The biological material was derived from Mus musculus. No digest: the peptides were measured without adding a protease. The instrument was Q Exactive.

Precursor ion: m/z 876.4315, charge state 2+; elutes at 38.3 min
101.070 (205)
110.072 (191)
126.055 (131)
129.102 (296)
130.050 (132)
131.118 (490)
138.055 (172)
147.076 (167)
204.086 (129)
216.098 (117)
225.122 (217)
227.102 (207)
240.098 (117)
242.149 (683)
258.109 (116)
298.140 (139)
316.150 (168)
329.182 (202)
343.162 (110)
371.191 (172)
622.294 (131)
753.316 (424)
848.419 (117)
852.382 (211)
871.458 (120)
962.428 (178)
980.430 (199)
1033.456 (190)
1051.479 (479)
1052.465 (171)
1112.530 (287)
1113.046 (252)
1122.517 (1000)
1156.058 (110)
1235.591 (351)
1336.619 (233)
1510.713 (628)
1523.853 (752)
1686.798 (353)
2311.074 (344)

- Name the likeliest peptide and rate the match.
  LQSSTIAAQVHDGPQEA
Match confidence: 95%
Competing matches: LQSSTIAAQVHDGQPEA [5%]

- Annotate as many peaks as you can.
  [(101.070, "imm(Q)"), (110.072, "imm(H)"), (216.098, "internal QS"), (225.122, "b2-NH3"), (240.098, "internal QE-H2O"), (242.149, "b2"), (258.109, "internal QE"), (329.182, "b3"), (753.316, "y7"), (852.382, "y8"), (962.428, "y9-H2O"), (1051.479, "y10"), (1122.517, "y11"), (1235.591, "y12"), (1510.713, "y15")]